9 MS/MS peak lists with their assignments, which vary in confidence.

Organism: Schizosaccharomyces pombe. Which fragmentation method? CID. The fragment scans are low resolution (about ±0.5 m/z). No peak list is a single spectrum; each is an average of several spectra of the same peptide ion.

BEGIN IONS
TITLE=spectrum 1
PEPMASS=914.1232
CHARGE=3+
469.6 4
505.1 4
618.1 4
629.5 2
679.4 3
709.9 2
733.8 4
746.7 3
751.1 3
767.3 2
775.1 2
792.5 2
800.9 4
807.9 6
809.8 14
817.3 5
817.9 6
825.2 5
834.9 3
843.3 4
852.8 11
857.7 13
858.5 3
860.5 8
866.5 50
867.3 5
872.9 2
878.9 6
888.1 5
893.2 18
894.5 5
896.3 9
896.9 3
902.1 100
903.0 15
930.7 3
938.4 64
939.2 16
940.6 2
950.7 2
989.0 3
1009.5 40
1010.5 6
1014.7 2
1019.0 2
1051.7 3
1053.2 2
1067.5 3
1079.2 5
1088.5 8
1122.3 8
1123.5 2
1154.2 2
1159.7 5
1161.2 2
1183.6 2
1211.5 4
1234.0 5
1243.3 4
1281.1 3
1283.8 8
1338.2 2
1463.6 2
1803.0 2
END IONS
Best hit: WQRPELNYAVVDFIAPQEYM(+15.99)VR (0.90)
Ion assignments:
* 938.4 = y(7)
* 1009.5 = y(8)
* 866.5 = b(14)++
* 1803.0 = b(15)
* 902.1 = b(15)++
* 1079.2 = b(18)++
* 1234.0 = b(20)++
* 1283.8 = b(21)++
* 800.9 = b(13)-H2O++
* 857.7 = b(14)-H2O++
* 893.2 = b(15)-H2O++
* 896.3 = a(7)
* 809.8 = b(13)++ or y(20)+++
* 1010.5 = y(8) isotope

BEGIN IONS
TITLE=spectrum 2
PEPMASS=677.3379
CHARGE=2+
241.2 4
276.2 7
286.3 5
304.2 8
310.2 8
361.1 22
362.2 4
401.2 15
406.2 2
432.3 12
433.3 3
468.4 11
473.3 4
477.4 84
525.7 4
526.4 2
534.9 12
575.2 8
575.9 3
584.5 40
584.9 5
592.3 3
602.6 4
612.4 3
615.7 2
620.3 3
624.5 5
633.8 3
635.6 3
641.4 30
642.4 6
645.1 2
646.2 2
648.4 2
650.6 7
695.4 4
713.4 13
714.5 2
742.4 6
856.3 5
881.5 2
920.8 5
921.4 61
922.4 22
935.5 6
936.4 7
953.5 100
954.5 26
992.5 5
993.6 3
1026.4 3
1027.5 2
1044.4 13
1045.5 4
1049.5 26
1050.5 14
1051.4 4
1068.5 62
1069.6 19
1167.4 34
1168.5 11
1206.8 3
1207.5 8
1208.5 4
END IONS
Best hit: SVVDPNTPAYYK (0.99)
Ion assignments:
* 310.2 = y(2)
* 473.3 = y(3)
* 641.4 = y(5)
* 742.4 = y(6)
* 856.3 = y(7)
* 953.5 = y(8)
* 477.4 = y(8)++
* 1068.5 = y(9)
* 534.9 = y(9)++
* 1167.4 = y(10)
* 584.5 = y(10)++
* 633.8 = y(11)++
* 286.3 = b(3)
* 401.2 = b(4)
* 612.4 = b(6)
* 713.4 = b(7)
* 881.5 = b(9)
* 1044.4 = b(10)
* 1207.5 = b(11)
* 935.5 = y(8)-H2O
* 936.4 = y(8)-NH3
* 468.4 = y(8)-H2O++
* 695.4 = b(7)-H2O
* 1026.4 = b(10)-H2O
* 642.4 = y(5) isotope
* 714.5 = b(7) isotope
* 954.5 = y(8) isotope
* 1045.5 = b(10) isotope
* 1069.6 = y(9) isotope
* 1168.5 = y(10) isotope
* 1208.5 = b(11) isotope

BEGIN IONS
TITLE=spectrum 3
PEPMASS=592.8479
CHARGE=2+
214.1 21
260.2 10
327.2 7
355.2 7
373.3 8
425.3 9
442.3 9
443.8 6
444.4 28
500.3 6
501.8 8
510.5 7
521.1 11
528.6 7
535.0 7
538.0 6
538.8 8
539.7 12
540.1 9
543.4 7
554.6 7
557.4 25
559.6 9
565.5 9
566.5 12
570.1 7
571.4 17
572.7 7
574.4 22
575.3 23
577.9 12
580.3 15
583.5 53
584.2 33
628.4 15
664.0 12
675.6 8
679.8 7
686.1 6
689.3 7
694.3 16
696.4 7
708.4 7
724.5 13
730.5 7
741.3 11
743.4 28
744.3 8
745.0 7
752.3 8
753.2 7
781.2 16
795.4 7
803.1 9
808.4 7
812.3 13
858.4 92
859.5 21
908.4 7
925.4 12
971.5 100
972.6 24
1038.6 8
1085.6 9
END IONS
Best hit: VNIDDAIALLK (0.99)
Ion assignments:
* 260.2 = y(2)
* 373.3 = y(3)
* 444.4 = y(4)
* 557.4 = y(5)
* 628.4 = y(6)
* 743.4 = y(7)
* 858.4 = y(8)
* 971.5 = y(9)
* 1085.6 = y(10)
* 543.4 = y(10)++
* 214.1 = b(2)
* 327.2 = b(3)
* 442.3 = b(4)
* 741.3 = b(7)
* 812.3 = b(8)
* 925.4 = b(9)
* 1038.6 = b(10)
* 355.2 = y(3)-H2O
* 425.3 = b(4)-NH3
* 540.1 = b(5)-NH3
* 795.4 = b(8)-NH3
* 908.4 = b(9)-NH3
* 583.5 = precursor-H2O++
* 744.3 = y(7) isotope
* 859.5 = y(8) isotope
* 972.6 = y(9) isotope

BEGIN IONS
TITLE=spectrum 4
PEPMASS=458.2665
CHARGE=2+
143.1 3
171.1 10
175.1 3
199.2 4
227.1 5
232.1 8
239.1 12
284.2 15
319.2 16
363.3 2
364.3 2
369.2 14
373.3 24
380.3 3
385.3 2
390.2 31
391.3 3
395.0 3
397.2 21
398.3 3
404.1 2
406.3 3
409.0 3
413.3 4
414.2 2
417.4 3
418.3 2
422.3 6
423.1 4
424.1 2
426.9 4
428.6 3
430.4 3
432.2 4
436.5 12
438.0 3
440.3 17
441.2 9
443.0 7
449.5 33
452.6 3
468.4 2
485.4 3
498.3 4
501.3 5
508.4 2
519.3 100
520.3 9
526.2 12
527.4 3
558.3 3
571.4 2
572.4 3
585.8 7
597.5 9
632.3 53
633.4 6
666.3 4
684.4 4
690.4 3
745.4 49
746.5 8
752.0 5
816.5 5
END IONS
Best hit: VALIEASGR (0.99)
Ion assignments:
* 175.1 = y(1)
* 232.1 = y(2)
* 319.2 = y(3)
* 390.2 = y(4)
* 519.3 = y(5)
* 632.3 = y(6)
* 745.4 = y(7)
* 373.3 = y(7)++
* 816.5 = y(8)
* 171.1 = b(2)
* 284.2 = b(3)
* 397.2 = b(4)
* 526.2 = b(5)
* 597.5 = b(6)
* 684.4 = b(7)
* 501.3 = y(5)-H2O
* 508.4 = b(5)-H2O
* 666.3 = b(7)-H2O
* 143.1 = a(2)
* 498.3 = a(5)
* 449.5 = precursor-H2O++
* 391.3 = y(4) isotope
* 398.3 = b(4) isotope
* 520.3 = y(5) isotope
* 633.4 = y(6) isotope
* 746.5 = y(7) isotope

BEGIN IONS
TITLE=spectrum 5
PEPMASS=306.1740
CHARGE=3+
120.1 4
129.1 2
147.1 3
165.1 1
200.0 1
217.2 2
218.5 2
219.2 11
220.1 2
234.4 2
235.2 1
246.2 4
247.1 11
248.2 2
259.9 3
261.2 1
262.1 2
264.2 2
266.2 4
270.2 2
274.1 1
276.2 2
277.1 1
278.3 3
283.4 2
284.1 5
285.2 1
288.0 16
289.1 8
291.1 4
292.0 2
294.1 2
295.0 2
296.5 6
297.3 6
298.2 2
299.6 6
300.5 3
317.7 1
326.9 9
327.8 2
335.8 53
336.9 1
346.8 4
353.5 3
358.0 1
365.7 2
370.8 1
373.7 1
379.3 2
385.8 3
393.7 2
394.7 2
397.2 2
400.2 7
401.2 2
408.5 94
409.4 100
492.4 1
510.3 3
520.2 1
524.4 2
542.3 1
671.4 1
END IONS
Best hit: VFC(+57.02)LIHK (0.99)
Ion assignments:
* 147.1 = y(1)
* 284.1 = y(2)
* 397.2 = y(3)
* 510.3 = y(4)
* 335.8 = y(5)++
* 409.4 = y(6)++
* 247.1 = b(2)
* 385.8 = b(6)++
* 266.2 = y(2)-H2O
* 219.2 = a(2)
* 326.9 = y(5)-H2O++ or y(5)-NH3++
* 120.1 = imm. F

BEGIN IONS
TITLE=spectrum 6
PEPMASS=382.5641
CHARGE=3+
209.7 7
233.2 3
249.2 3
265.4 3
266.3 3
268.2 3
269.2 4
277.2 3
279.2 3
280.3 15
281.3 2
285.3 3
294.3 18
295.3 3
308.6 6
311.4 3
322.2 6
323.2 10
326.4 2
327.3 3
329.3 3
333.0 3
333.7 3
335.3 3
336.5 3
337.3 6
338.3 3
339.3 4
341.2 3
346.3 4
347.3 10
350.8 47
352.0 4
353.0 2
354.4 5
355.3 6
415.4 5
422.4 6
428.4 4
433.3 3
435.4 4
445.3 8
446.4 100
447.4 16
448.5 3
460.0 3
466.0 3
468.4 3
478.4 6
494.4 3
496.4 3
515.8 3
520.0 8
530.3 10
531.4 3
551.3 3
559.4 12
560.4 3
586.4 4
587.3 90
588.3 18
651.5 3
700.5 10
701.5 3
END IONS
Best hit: VVLTSSLVAEK (0.35) or anything else (0.65)
Ion assignments:
* 347.3 = y(3)
* 446.4 = y(4)
* 559.4 = y(5)
* 280.3 = y(5)++
* 587.3 = b(6)
* 700.5 = b(7)
* 350.8 = b(7)++
* 294.3 = b(3)-H2O or b(6)++
* 447.4 = y(4) isotope
* 560.4 = y(5) isotope
* 588.3 = b(6) isotope
* 701.5 = b(7) isotope

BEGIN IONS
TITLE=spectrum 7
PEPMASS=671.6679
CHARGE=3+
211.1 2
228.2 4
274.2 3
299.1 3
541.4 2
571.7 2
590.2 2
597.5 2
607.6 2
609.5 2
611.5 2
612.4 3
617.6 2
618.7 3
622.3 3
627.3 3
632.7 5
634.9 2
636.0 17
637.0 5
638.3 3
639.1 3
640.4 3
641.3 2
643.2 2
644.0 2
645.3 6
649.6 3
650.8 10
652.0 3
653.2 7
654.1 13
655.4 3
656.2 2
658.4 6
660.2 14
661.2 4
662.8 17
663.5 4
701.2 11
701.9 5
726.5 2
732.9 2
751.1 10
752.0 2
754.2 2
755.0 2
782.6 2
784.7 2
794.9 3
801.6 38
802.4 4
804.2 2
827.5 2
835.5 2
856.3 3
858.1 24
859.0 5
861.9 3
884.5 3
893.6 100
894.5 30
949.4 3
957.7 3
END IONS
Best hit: VQAITVMGADC(+57.02)IVHDEVR (0.99)
Ion assignments:
* 274.2 = y(2)
* 655.4 = y(5)
* 636.0 = y(11)++
* 701.2 = y(12)++
* 751.1 = y(13)++
* 801.6 = y(14)++
* 858.1 = y(15)++
* 893.6 = y(16)++
* 957.7 = y(17)++
* 228.2 = b(2)
* 299.1 = b(3)
* 612.4 = b(6)
* 638.3 = y(5)-NH3

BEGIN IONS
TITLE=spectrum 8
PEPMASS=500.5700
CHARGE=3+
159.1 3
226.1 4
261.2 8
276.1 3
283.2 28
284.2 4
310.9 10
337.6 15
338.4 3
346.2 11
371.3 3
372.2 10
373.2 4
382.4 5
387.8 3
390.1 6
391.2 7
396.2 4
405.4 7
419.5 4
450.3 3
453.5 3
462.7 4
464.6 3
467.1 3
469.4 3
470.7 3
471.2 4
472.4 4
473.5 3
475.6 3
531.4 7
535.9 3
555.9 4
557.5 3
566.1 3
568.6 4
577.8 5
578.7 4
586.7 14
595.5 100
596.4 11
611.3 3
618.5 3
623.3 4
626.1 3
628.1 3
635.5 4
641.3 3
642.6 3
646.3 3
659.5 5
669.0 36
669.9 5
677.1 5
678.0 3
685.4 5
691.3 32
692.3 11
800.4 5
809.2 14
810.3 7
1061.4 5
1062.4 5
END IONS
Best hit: YFKPSWWDENK (0.99)
Ion assignments:
* 261.2 = y(2)
* 390.1 = y(3)
* 691.3 = y(5)
* 346.2 = y(5)++
* 1061.4 = y(8)
* 531.4 = y(8)++
* 595.5 = y(9)++
* 669.0 = y(10)++
* 310.9 = b(2)
* 623.3 = b(5)
* 809.2 = b(6)
* 555.9 = b(8)++
* 372.2 = y(3)-H2O
* 283.2 = a(2)
* 337.6 = y(5)-NH3++ or y(5)-H2O++
* 586.7 = y(9)-NH3++ or y(9)-H2O++
* 159.1 = imm. W
* 692.3 = y(5) isotope
* 810.3 = b(6) isotope

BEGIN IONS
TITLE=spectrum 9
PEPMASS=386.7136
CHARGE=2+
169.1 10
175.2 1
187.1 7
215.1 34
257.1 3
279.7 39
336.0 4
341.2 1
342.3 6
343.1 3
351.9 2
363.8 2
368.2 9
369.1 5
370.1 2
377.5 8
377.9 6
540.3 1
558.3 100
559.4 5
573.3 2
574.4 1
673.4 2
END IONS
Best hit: VDPSLNK (0.90)
Ion assignments:
* 558.3 = y(5)
* 279.7 = y(5)++
* 673.4 = y(6)
* 215.1 = b(2)
* 540.3 = y(5)-H2O
* 187.1 = a(2)
* 377.9 = precursor-H2O++
* 559.4 = y(5) isotope